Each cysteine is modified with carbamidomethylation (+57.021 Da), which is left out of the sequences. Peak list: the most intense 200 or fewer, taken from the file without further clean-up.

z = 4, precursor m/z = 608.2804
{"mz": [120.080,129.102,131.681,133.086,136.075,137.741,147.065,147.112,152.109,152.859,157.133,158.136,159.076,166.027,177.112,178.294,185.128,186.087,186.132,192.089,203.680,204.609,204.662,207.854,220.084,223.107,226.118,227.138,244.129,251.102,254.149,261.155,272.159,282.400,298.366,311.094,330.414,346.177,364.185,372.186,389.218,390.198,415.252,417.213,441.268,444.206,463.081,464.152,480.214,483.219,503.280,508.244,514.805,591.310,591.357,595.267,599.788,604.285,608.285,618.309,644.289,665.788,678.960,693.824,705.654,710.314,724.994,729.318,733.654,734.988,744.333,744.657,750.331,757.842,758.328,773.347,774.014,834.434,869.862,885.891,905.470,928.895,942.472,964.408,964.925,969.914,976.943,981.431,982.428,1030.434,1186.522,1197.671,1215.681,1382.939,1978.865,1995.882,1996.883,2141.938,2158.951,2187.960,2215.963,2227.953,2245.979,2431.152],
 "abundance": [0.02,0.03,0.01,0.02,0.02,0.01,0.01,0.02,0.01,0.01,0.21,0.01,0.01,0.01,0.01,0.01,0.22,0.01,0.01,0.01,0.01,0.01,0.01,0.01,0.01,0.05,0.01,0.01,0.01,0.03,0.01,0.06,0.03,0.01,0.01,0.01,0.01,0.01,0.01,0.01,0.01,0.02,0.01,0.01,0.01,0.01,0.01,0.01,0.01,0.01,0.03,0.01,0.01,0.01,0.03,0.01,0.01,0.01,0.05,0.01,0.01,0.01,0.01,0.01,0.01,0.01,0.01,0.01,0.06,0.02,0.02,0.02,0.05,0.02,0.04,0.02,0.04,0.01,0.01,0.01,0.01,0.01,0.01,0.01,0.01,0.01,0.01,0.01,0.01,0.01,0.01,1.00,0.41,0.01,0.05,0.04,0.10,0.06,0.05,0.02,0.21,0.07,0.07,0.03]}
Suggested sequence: LASYLDKVQALEEANNDLENK and an iron(III) ion in place of three protons (+52.911 Da), position not fixed by the fragments
Confidence: 40%
Observed mass: 2429.092 Da
Matched peaks:
m/z 129.10: y1-18
m/z 136.08: imm Y
m/z 147.11: y1
m/z 157.13: a2
m/z 158.14: a2+i
m/z 185.13: b2
m/z 186.13: b2+i
m/z 244.13: y2-17
m/z 254.15: b3-18
m/z 261.16: y2
m/z 272.16: b3
m/z 346.18: internal SYL-18
m/z 364.19: internal SYL
m/z 372.19: y3-18
m/z 390.20: y3
m/z 417.21: b4-18
m/z 503.28: y4
m/z 618.31: y5
m/z 964.41: b17^2
m/z 1978.87: y17-17
m/z 1995.88: y17
m/z 2158.95: y18
m/z 2227.95: y19-18
m/z 2245.98: y19

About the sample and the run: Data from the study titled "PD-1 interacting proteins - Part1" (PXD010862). The sample was sourced from Mus musculus. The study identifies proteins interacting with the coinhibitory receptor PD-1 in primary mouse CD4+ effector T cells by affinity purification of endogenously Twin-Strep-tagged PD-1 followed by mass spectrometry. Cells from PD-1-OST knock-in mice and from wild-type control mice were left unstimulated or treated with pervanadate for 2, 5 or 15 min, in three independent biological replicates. The sample: material: CD4+ effector T cells; extract: Strep-Tactin affinity purification of PD-1 complexes. Enzyme used for proteolysis: trypsin. Instrument | Orbitrap Fusion Lumos. Fragments with a clear isotope pattern were recalculated as singly charged ions.